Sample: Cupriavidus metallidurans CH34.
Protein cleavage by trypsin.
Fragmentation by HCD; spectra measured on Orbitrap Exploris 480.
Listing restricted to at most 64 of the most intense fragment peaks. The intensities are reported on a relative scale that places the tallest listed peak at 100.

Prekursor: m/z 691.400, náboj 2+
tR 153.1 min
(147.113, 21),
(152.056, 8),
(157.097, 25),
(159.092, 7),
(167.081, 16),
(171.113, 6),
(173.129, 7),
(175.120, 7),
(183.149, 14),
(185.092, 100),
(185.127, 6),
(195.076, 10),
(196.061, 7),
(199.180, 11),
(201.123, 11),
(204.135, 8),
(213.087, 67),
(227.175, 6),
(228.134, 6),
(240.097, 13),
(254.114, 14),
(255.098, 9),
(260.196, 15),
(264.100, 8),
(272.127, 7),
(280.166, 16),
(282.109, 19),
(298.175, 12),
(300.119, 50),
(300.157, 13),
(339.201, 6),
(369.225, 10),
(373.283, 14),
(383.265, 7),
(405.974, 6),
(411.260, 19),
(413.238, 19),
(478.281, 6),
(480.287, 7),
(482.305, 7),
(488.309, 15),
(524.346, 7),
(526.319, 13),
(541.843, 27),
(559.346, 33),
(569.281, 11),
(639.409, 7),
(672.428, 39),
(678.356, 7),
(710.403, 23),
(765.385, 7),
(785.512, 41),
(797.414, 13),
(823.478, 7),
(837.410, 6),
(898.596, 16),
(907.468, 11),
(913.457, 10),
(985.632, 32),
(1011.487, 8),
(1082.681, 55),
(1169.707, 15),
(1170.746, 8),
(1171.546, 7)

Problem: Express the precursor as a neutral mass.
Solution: Applying (m/z − 1.00728) × 2 yields 1380.785 Da.

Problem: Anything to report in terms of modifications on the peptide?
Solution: No, nothing to report.

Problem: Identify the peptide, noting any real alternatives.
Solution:
#1 DPSPSLLIADLLK [secure]

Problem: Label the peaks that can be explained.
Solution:
ion	m/z
y1	147.113
internal SL-CO	173.129
a2	185.092
internal IA	185.127
b2-H2O	195.076
internal LL-CO	199.180
internal SL	201.123
b2	213.087
internal LL	227.175
y2	260.196
a3	272.127
internal PSL-H2O	280.166
b3-H2O	282.109
internal PSL	298.175
b3	300.119
internal IAD	300.157
y3	373.283
internal PSLL	411.260
internal LIAD	413.238
y4	488.309
internal PSLLI	524.346
y10++	541.843
y5	559.346
y6	672.428
y7	785.512
y8	898.596
y9	985.632
y10	1082.681
y11	1169.707

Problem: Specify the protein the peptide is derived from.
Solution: methylmalonate-semialdehyde dehydrogenase (CoA acylating) (mmsA, Q1LRY4), residues 186 to 198.